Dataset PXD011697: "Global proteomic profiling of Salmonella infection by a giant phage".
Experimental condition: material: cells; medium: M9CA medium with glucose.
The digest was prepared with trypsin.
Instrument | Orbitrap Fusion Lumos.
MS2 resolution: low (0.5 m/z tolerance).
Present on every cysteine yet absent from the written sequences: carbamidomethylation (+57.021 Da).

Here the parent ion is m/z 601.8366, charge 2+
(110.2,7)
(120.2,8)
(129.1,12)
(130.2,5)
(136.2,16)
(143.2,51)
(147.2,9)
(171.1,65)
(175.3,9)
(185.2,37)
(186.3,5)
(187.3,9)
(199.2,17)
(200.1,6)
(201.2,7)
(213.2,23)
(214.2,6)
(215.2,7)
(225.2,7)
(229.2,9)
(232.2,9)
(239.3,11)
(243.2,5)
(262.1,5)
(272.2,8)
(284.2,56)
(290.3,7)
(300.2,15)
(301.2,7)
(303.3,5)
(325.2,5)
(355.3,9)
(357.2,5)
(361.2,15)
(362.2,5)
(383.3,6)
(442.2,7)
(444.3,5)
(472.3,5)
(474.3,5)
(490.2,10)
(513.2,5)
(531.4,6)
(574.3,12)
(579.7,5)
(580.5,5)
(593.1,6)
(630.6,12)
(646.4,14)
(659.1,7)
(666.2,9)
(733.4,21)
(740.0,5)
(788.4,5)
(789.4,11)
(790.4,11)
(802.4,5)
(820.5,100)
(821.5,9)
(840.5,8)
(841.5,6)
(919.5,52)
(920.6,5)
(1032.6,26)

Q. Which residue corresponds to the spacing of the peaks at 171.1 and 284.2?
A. With a residue mass of 113.1, leucine or isoleucine (L/I) matches the gap of 113.1.

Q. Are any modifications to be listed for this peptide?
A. Yes, the peptide bears methylation on E11.

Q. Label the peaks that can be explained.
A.
* 820.5 = y8
* 171.1 = b2
* 284.2 = b3
* 919.5 = y9
* 143.2 = a2
* 1032.6 = y10
* 733.4 = y7
* 361.2 = y3
* 646.4 = y6
* 129.1 = y1-H2O
* 490.2 = y4
* 147.2 = y1
* 821.5 = y8 M+1
* 355.3 = a4
* 272.2 = y2-H2O
* 290.3 = y2
* 383.3 = b4
* 920.6 = y9 M+1
* 802.4 = y8-H2O
* 472.3 = y4-H2O
* 362.2 = y3 M+1

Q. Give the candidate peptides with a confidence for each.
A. AVLVSSGVEAE[+14.0157]K - 90%

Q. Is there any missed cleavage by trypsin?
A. None present.